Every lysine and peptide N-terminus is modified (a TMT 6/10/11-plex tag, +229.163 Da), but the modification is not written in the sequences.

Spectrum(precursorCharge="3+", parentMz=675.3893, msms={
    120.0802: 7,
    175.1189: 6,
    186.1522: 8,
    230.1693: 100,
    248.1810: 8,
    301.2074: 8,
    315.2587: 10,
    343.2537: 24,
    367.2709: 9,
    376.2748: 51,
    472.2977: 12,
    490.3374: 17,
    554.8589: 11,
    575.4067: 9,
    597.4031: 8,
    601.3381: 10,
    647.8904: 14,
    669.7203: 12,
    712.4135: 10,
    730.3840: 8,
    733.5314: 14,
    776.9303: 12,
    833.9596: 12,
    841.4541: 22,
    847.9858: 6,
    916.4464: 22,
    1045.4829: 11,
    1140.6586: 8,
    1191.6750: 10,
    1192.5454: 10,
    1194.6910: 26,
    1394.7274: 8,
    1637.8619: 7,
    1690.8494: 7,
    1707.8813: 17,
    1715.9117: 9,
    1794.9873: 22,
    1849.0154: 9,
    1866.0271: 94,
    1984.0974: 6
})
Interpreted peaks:
mz,ion
120.0802,immonium F
230.1693,whole tag
315.2587,a1
343.2537,b1
367.2709,y2++
376.2748,y1
472.2977,b2
490.3374,y4++
554.8589,y5++
601.3381,b3
647.8904,y7++
712.4135,y8++
730.3840,b4
733.5314,y2
776.9303,y9++
841.4541,y10++
916.4464,b6
1045.4829,b7
1192.5454,b8
Likeliest peptide: LEEEGEEFVKK - confident
PTMs: only the fixed ones
Molecular formula: C83[13C]12H153N16[15N]3O28
Monoisotopic mass: 2023.1446 Da
Mass error: +0.7 ppm
Bonds covered: 9 of 10
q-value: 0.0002
Measured neutral mass: 2023.146 Da
Order not fixed by the main ion series: G5-E6

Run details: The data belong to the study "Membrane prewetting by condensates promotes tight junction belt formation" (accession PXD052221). Origin (species): Canis lupus familiaris. Sample details: strain: MDCK-II. The proteins were cleaved with trypsin. What were the spectra measured on? Orbitrap Fusion Lumos.